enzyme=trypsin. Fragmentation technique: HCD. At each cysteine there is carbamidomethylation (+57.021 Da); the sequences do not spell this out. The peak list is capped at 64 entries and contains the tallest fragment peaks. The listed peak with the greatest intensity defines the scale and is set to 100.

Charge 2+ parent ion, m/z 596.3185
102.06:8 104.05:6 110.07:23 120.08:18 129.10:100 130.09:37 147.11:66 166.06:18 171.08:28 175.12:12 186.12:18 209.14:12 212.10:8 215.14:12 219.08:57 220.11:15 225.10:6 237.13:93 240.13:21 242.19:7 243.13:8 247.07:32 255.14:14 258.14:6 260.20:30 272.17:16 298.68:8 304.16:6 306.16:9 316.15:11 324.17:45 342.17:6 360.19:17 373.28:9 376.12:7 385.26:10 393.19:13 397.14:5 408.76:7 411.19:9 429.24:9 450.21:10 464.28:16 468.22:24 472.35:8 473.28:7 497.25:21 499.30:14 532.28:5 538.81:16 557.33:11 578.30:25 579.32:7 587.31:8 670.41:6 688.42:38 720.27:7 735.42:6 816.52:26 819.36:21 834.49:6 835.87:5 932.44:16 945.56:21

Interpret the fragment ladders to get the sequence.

The precursor is at m/z 596.3185, its charge is 2+, and its neutral mass is 1190.622 Da.

y ions read from the C-terminal end; the starting point is water plus a proton (19.018):
y1 147.11: +128.09 = K
y2 260.20: +113.09 = L/I
y3 373.28: +113.08 = L/I
y4 472.35: +99.07 = V
y6 688.42: +216.07 = perhaps D + T, or E + S (order unknown)
y7 816.52: +128.10 = K
y8 945.56: +129.04 = E
Gap between the last y ion and the whole peptide (MH+): 246.07 = perhaps D + M (order unknown)

The b series goes from the N-terminus, and its starting value is a proton (1.007):
b2 247.07: +246.06 = perhaps D + M (order unknown)
b3 376.12: +129.05 = E
b? 819.36: +443.24 = an unassigned stretch
b? 932.44: +113.08 = L/I
Remainder from the last b ion to MH+ minus water: 241.18 = perhaps K + L/I (order unknown)

These singly charged ions give only part of the sequence: (246.06 Da)EK(216.07 Da)VLLK. Read L as L or I.

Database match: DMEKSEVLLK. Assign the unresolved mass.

Gap 246.06 -> DM (246.067)
Gap 216.07 -> SE (216.075)
Peptide mass: 1190.622 Da (calculated).

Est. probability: 0.99
Peaks accounted for: {"y1": 147.11, "y2": 260.20, "y3": 373.28, "y4": 472.35, "y6": 688.42, "y7": 816.52, "y7++": 408.76, "y8": 945.56, "y8++": 473.28, "y9++": 538.81, "b2": 247.07, "b3": 376.12, "b7": 819.36, "b8": 932.44, "y1-H2O": 129.10, "y1-NH3": 130.09, "y2-H2O": 242.19, "y6-H2O": 670.41, "y8-H2O++": 464.28, "a2": 219.08, "parent-H2O++": 587.31, "int SEV": 316.15, "int SEVL": 429.24, "E immonium": 102.06, "M immonium": 104.05}